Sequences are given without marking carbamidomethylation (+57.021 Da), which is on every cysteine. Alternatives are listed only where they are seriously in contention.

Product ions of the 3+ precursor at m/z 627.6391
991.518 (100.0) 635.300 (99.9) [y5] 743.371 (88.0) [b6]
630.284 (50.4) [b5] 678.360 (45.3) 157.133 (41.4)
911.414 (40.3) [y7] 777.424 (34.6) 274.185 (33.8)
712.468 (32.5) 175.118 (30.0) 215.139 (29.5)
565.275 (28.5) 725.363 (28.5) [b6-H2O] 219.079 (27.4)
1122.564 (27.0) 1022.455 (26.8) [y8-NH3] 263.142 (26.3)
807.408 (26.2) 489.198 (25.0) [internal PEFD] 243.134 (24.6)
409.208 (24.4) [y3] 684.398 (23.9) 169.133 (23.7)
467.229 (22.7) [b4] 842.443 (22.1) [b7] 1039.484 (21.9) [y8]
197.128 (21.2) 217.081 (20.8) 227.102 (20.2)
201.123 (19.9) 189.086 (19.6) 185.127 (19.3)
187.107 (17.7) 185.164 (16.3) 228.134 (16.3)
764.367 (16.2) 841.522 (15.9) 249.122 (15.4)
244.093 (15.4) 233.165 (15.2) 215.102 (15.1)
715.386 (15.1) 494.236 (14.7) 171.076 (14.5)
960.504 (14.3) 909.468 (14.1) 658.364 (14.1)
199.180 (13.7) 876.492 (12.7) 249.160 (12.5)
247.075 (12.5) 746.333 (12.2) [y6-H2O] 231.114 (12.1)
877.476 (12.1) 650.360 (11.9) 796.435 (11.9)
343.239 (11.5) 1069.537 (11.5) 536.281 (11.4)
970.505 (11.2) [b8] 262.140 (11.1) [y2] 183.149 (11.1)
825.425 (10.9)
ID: HTLDYLVQFEPEFDK, 99%
Molecular formula: C88H125N19O27 | Explained intensity: 31% | Cleavages seen: 8 of 14 | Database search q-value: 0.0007 | Protein: DNA helicase (helX, O67840) | Location: 135-149 | Species: Aquifex aeolicus | Precursor neutral mass: 1879.895 Da | Order not shown by the fragments: H1-D4, F9-E10, P11-E12, D14-K15

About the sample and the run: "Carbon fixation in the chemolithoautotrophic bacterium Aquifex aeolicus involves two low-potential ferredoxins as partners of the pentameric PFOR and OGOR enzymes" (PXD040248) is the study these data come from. The sample comes from Aquifex aeolicus. Conditions of this sample: strain: VF5; material: cells; medium: SME mineral medium with thiosulfate under H2/CO2; time: late exponential phase; extract: total protein extract (5% SDS), S-Trap digestion. The peptides result from digestion with trypsin. The instrument in this experiment was Q Exactive; ions were fragmented by HCD.